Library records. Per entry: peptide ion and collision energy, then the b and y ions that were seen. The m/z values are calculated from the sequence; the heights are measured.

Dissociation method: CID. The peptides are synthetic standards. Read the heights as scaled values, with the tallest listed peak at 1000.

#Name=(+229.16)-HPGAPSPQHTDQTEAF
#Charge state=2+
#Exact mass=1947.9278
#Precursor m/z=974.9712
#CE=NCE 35
366.166 20 <y_3>
367.229 340 <b_1>
464.282 30 <b_2>
501.272 10 <b_8++>
521.303 60 <b_3>
569.801 50 <b_9++>
592.340 330 <b_4>
595.272 20 <y_5>
620.325 30 <b_10++>
630.778 20 <y_11++>
677.839 390 <b_11++>
679.305 20 <y_12++>
689.393 20 <b_5>
710.299 10 <y_6>
714.823 20 <y_13++>
741.868 220 <b_12++>
743.334 30 <y_14++>
776.425 130 <b_6>
791.860 30 <y_15++>
792.392 120 <b_13++>
811.347 30 <y_7>
856.913 820 <b_14++>
873.478 60 <b_7>
892.432 1000 <b_15++>
948.406 200 <y_8>
1001.537 170 <b_8>
1138.595 160 <b_9>
1173.517 150 <y_10>
1239.643 30 <b_10>
1354.670 170 <b_11>
1357.602 160 <y_12>
1428.639 30 <y_13>
1582.713 380 <y_15>
1583.776 240 <b_13>
END

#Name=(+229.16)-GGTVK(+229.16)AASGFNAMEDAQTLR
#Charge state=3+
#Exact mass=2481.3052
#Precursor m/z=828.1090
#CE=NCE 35
287.192 20 <b_1>
288.203 10 <y_2>
344.213 10 <b_2>
389.251 20 <y_3>
445.261 40 <b_3>
451.297 110 <b_5++>
486.816 150 <b_6++>
517.309 30 <y_4>
522.334 110 <b_7++>
544.329 60 <b_4>
565.850 160 <b_8++>
574.772 10 <y_10++>
588.346 580 <y_5>
594.361 130 <b_9++>
667.895 180 <b_10++>
676.817 40 <y_12++>
703.373 120 <y_6>
720.333 20 <y_13++>
724.917 490 <b_11++>
755.851 30 <y_14++>
760.435 500 <b_12++>
791.370 40 <y_15++>
832.416 40 <y_7>
890.477 180 <b_14++>
901.587 40 <b_5>
947.990 1000 <b_15++>
963.456 110 <y_8>
969.999 60 <y_16++>
972.624 30 <b_6>
983.509 110 <b_16++>
1019.533 40 <y_17++>
1034.494 110 <y_9>
1043.661 30 <b_7>
1047.538 90 <b_17++>
1070.057 10 <y_18++>
1098.568 60 <y_19++>
1130.693 20 <b_8>
1148.536 100 <y_10>
1154.604 160 <b_19++>
1295.605 30 <y_11>
1334.783 10 <b_10>
1352.626 60 <y_12>
1439.658 70 <y_13>
1510.695 30 <y_14>
1581.733 20 <y_15>
END

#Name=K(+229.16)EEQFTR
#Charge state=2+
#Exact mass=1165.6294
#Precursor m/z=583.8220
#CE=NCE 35
175.119 100 <y_1>
276.167 40 <y_2>
372.708 20 <b_4++>
405.193 20 <y_6++>
423.235 120 <y_3>
446.242 80 <b_5++>
487.308 1000 <b_2>
496.766 80 <b_6++>
551.294 940 <y_4>
616.350 670 <b_3>
680.336 710 <y_5>
744.409 520 <b_4>
809.379 30 <y_6>
891.477 320 <b_5>
992.525 270 <b_6>
END

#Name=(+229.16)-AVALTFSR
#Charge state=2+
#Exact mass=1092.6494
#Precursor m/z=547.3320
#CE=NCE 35
175.119 230 <y_1>
262.151 60 <y_2>
301.207 520 <b_1>
400.276 460 <b_2>
409.219 70 <y_3>
471.313 580 <b_3>
510.267 160 <y_4>
584.397 700 <b_4>
623.351 230 <y_5>
685.445 1000 <b_5>
694.388 680 <y_6>
793.457 780 <y_7>
832.513 300 <b_6>
919.545 450 <b_7>
END

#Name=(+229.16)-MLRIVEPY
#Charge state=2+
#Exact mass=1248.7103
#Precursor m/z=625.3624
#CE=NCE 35
279.134 190 <y_2>
361.211 30 <b_1>
372.244 30 <b_4++>
408.177 60 <y_3>
421.778 80 <b_5++>
474.295 30 <b_2>
486.299 1000 <b_6++>
534.826 150 <b_7++>
743.480 20 <b_4>
776.430 20 <y_6>
842.548 70 <b_5>
889.514 50 <y_7>
971.591 190 <b_6>
END

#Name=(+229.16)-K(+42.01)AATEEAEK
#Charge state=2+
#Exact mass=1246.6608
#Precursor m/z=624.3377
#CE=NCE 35
276.155 140 <y_2>
322.202 40 <b_4++>
347.193 390 <y_3>
353.666 10 <y_6++>
386.724 80 <b_5++>
400.276 270 <b_1>
424.703 10 <y_8++>
451.245 190 <b_6++>
471.313 170 <b_2>
476.235 320 <y_4>
486.764 70 <b_7++>
542.350 420 <b_3>
551.285 40 <b_8++>
605.278 110 <y_5>
643.398 350 <b_4>
706.325 80 <y_6>
772.440 900 <b_5>
777.362 70 <y_7>
848.400 180 <y_8>
901.483 1000 <b_6>
972.520 720 <b_7>
1101.562 880 <b_8>
END

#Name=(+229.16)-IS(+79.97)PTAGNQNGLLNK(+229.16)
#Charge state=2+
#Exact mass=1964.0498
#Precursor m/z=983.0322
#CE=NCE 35
343.254 10 <b_1>
376.276 90 <y_1>
490.319 20 <y_2>
510.253 20 <b_2>
603.403 40 <y_3>
716.487 20 <y_4>
773.508 50 <y_5>
779.390 10 <b_5>
836.412 20 <b_6>
887.551 60 <y_6>
950.455 1000 <b_7>
1015.610 20 <y_7>
1078.513 20 <b_8>
1129.653 10 <y_8>
1186.674 60 <y_9>
1192.556 10 <b_9>
1257.711 20 <y_10>
1362.662 20 <b_11>
1455.812 130 <y_12>
1475.746 10 <b_12>
1589.789 20 <b_13>
END

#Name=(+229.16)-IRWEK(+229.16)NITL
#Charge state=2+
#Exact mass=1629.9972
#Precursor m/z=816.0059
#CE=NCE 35
343.254 60 <b_1>
499.355 130 <b_2>
586.371 180 <b_5++>
643.393 1000 <b_6++>
644.882 80 <y_8++>
685.435 910 <b_3>
699.935 860 <b_7++>
750.459 840 <b_8++>
946.577 50 <y_6>
1132.656 150 <y_7>
1171.735 10 <b_5>
1285.778 20 <b_6>
1288.757 40 <y_8>
1398.862 10 <b_7>
END

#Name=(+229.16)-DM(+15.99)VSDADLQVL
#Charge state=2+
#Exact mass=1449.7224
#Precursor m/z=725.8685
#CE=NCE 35
345.197 250 <b_1>
359.229 125 <y_3>
587.340 125 <y_5>
591.301 250 <b_3>
678.333 125 <b_4>
864.397 375 <b_6>
979.424 1000 <b_7>
1092.508 625 <b_8>
1220.567 625 <b_9>
END

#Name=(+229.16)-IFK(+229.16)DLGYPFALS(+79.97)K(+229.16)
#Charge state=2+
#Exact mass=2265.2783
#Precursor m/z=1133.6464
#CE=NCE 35
376.276 60 <y_1>
490.323 20 <b_2>
648.392 20 <b_7++>
847.581 80 <b_3>
862.513 10 <b_11++>
874.464 90 <y_5>
888.989 20 <y_11++>
946.012 450 <b_12++>
962.608 440 <b_4>
971.516 130 <y_6>
1075.692 1000 <b_5>
1191.601 50 <y_8>
1295.776 340 <b_7>
1304.685 130 <y_9>
1539.898 30 <b_9>
1610.935 30 <b_10>
1724.019 70 <b_11>
1776.970 10 <y_11>
END

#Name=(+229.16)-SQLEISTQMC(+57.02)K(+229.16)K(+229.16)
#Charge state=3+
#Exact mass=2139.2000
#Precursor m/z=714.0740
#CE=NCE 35
317.202 146 <b_1>
367.270 83 <y_2++>
376.276 312 <y_1>
445.261 323 <b_2>
447.286 198 <y_3++>
512.806 240 <y_4++>
558.345 323 <b_3>
576.835 333 <y_5++>
627.359 385 <y_6++>
670.875 771 <y_7++>
687.387 1000 <b_4>
727.417 615 <y_8++>
733.534 167 <y_2>
791.938 542 <y_9++>
800.472 448 <b_5>
848.481 521 <y_10++>
882.973 406 <b_11++>
887.504 250 <b_6>
893.564 458 <y_3>
912.510 417 <y_11++>
988.551 73 <b_7>
1024.605 292 <y_4>
1116.610 115 <b_8>
1152.663 83 <y_5>
1247.650 73 <b_9>
1253.711 73 <y_6>
1340.743 146 <y_7>
1407.681 42 <b_10>
1453.827 42 <y_8>
1582.870 21 <y_9>
END